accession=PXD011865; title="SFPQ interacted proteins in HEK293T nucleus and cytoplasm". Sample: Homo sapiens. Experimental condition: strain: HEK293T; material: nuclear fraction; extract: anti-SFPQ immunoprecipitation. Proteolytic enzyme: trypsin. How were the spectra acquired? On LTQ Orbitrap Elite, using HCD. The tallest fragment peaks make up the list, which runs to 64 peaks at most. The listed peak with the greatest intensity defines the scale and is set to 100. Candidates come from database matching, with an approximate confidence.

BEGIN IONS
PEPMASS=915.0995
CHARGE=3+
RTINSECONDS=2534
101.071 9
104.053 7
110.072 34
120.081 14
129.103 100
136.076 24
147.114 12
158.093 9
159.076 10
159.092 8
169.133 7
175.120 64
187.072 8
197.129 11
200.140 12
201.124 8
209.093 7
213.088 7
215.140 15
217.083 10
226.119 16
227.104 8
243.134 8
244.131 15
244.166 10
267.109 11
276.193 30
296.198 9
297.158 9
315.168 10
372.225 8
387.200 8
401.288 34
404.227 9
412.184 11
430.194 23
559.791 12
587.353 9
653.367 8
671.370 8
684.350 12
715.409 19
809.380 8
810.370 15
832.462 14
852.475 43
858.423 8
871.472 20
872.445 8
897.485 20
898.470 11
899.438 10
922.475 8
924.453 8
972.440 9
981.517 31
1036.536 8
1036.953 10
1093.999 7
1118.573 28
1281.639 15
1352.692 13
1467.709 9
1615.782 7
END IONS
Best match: DAKDKLESEMEDAYHEHQAN(+0.98)LLR
Confidence in the match: 0.98
Calculated monoisotopic mass: 2742.2555 Da
Matched intensity: 56%
Backbone bonds with an ion: 15 of 22
Protein's organism: Homo sapiens
Residues the ladder does not order: D1-A2, K5-L6, S8-E11, A19-N20
What each peak is: 101.071 is immonium Q, 104.053 is immonium M, 110.072 is immonium H, 136.076 is immonium Y, 158.093 is y1-NH3, 159.076 is a2, 175.120 is y1, 187.072 is b2, 200.140 is internal AK, 215.140 is internal LE-CO, 217.083 is internal ES, 243.134 is internal LE, 244.131 is internal KD, 267.109 is internal HE, 297.158 is b3-H2O, 315.168 is b3, 372.225 is internal KDK, 401.288 is y3, 412.184 is b4-H2O, 430.194 is b4, 559.791 is y9++, 587.353 is y5, 653.367 is b6-H2O, 671.370 is b6, 715.409 is y6, 852.475 is y7, 972.440 is y16++, 981.517 is y8, 1036.953 is y17++, 1118.573 is y9, 1281.639 is y10, 1352.692 is y11, 1467.709 is y12